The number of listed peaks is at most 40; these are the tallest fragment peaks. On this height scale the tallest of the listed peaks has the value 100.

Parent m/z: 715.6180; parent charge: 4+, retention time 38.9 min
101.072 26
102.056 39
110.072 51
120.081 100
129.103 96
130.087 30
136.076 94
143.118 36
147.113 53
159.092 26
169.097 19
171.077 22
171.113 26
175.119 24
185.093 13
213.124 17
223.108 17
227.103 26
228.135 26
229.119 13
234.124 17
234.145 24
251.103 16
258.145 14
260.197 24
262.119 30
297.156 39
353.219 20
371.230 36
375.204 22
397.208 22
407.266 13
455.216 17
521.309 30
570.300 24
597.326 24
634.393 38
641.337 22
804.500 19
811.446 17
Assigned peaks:
147.113	y1 +K
260.197	y2 +I
407.266	y3 +F
521.309	y4 +N
634.393	y5 +I
804.500	y7 +GL
371.230	b3 +KIE
597.326	b5 +PE
129.103	y1-H2O
130.087	y1-NH3
353.219	b3-H2O
258.145	internal SAV
375.204	internal INF
455.216	internal PELD
102.056	E immonium
110.072	H immonium
120.081	F immonium
First choice: KIEPELDGSSAVTSHDSSTNGLINFIK (very likely)
Modified residues: none | Chemical formula: C123H199N33O45 | Explained intensity: 51% | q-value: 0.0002

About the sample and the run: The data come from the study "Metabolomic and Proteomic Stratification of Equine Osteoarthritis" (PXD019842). Sample: Equus caballus. Recorded for this sample: material: synovial fluid; extract: native (no depletion). Digested with trypsin. MS/MS acquired on Q Exactive.